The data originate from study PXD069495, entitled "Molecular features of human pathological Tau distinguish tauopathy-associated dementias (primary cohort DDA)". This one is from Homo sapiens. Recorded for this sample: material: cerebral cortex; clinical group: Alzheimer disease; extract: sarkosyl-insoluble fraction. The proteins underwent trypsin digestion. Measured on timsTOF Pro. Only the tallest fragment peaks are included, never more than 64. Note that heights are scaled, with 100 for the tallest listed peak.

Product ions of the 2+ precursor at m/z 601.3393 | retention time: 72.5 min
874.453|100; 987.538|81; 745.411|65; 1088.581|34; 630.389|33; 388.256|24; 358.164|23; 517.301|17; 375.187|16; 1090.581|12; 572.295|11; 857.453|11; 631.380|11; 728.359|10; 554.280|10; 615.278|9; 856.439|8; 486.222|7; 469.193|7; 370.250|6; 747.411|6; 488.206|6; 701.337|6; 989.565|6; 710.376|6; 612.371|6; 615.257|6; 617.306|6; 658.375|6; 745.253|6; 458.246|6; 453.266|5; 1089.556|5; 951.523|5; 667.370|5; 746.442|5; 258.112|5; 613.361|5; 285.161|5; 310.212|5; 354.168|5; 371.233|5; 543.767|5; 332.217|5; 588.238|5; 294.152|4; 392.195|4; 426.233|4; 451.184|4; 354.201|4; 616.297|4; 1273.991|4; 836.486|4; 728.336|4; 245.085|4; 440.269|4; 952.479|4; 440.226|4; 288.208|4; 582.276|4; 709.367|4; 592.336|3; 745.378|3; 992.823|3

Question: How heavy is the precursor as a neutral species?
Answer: 1200.664 Da, which is the difference m/z − 1.00728 multiplied by 2.

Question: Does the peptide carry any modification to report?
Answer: Nope.

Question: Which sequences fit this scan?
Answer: ITLEDLEQLK
Reliability: 0.99
Also possible: none found

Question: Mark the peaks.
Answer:
310.212 b3-H2O
358.164 int(LED)
371.233 y3-NH3
388.256 y3
486.222 int(DLEQ)
517.301 y4
554.280 b5-H2O
572.295 b5
592.336 prec-H2O(2+)
612.371 y5-H2O
613.361 y5-NH3
630.389 y5
667.370 b6-H2O
745.411 y6
856.439 y7-H2O
874.453 y7
987.538 y8
1088.581 y9

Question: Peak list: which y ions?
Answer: y3, y4, y5, y6, y7, y8 and y9.